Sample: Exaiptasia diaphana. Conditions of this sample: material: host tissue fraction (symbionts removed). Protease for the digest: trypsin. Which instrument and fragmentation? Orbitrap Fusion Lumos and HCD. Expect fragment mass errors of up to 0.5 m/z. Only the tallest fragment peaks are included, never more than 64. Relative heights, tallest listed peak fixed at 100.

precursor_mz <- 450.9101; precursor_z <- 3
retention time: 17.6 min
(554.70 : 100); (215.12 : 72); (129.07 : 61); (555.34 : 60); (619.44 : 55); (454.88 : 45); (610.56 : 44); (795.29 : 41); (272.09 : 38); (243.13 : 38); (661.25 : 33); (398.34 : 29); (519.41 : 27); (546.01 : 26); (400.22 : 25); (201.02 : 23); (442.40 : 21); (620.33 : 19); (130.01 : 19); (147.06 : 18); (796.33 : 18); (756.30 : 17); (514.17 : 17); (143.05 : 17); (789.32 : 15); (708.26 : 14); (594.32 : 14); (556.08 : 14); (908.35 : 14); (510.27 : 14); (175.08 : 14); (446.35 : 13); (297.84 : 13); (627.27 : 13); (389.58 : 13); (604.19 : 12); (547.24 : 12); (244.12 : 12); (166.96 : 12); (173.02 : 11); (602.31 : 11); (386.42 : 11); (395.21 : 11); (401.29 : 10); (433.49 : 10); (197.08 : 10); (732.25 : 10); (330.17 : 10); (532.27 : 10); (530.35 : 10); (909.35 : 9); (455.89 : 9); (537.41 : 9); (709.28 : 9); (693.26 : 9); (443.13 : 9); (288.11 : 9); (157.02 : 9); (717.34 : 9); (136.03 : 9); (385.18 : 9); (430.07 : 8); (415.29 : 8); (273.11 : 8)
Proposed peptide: LEAEISNH[Carbamidomethyl]KPR
Estimated confidence: 0.90
Calculated monoisotopic mass: 1349.7052 Da
Precursor mass error: +2.4 ppm
Intensity explained: 44%
Bond coverage: 10 of 10
Organism: Exaiptasia diaphana
Measured neutral mass: 1349.708 Da
Fragment annotation:
175.08,y1 +R
272.09,y2 +P
400.22,y3 +K
594.32,y4 +H[Carbamidomethyl]
708.26,y5 +N
795.29,y6 +S
398.34,y6++
908.35,y7 +I
454.88,y7++
519.41,y8++ +E
554.70,y9++ +A
619.44,y10++ +E
243.13,b2 +LE
443.13,b4 +AE
157.02,y1-H2O
215.12,a2
796.33,y6 13C
909.35,y7 13C